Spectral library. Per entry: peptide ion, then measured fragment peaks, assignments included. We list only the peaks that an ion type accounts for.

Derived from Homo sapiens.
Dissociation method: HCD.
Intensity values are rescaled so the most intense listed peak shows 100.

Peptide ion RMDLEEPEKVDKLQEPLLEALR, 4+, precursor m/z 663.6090
158.0923 4 y1-NH3
175.1190 22 y1
183.1490 9 int(PL-CO)
199.1073 26 int(EP-CO)
211.1436 6 int(PL)
215.1390 40 int(LE-CO)
225.1232 5 int(LE-H2O)
227.1028 56 int(EP)
243.1337 12 int(LE)
247.0743 10 int(MD)
359.2399 21 y3
403.1755 9 b3
406.2558 47 y7 2+
488.2834 25 y4
516.2593 10 b4
601.3696 49 y5
605.3097 9 b10-H2O 2+
614.3087 11 b10 2+
626.6987 10 y16 3+
645.3062 56 b5
659.3543 37 prec-NH3 4+
659.6056 9 prec-NH3 4+ isotope
671.8228 7 b11 2+
672.3192 9 b11 2+ isotope
714.4496 11 y6
746.3480 8 a6
774.3425 78 b6
783.8829 8 b13-NH3 2+
811.5051 100 y7
920.9633 21 b15 2+
939.5494 8 y16 2+
940.5384 23 y8
1000.4365 9 b8
Confidence in the match: 99%

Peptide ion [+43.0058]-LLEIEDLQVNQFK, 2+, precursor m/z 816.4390
120.0812 11 immonium F
129.1025 50 a1
130.0865 15 y1-NH3
147.1130 22 y1
157.0976 59 b1
214.1186 7 int(VN)
215.1392 59 int(LE-CO)
228.1342 12 int(QV)
229.1188 8 int(DL)
243.1092 17 int(NQ)
243.1343 56 int(LE)
270.1816 100 b2
294.1823 22 y2
341.2189 12 int(LQV)
356.2188 34 int(LEI)
357.1783 12 int(DLQ)
358.1614 17 int(IED)
390.1795 9 int(NQF)
399.2240 69 b3
405.2136 8 y3-NH3
422.2418 18 y3
486.2238 8 int(EDLQ)
512.3113 19 b4
519.2574 15 y4-NH3
536.2832 73 y4
635.3538 35 y5
746.3868 15 y6-NH3
763.4167 24 y6
876.5051 21 y7
991.5314 19 y8
1120.5745 35 y9
1233.6667 14 y10
Confidence in the match: 99%

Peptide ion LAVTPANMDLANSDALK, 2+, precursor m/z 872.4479
129.1021 13 y1-H2O
130.0859 9 y1-NH3
147.1127 18 y1
157.1336 36 a2
185.1284 100 b2
254.1498 13 int(AVT-H2O)
260.1965 11 y2
270.1441 7 int(TPA)
272.1604 25 int(AVT)
283.1400 33 int(PAN)
284.1968 53 b3
331.2329 13 y3
357.2490 6 a4
361.1170 7 int(NMD)
367.2339 6 b4-H2O
385.2438 28 b4
388.1458 9 int(ANSD)
446.2612 7 y4
529.2073 29 int(PANMD)
533.2914 14 y5
642.2941 6 int(PANMDL)
647.3353 27 y6
671.8215 8 y13-NH3 2+
680.3319 21 y13 2+
718.3724 33 y7
730.8535 10 y14 2+
831.4568 39 y8
946.4834 42 y9
1077.5258 27 y10
1191.5668 21 y11
1262.6041 30 y12
1342.6342 10 y13-NH3
1359.6564 88 y13
1460.7075 14 y14
Confidence in the match: 99%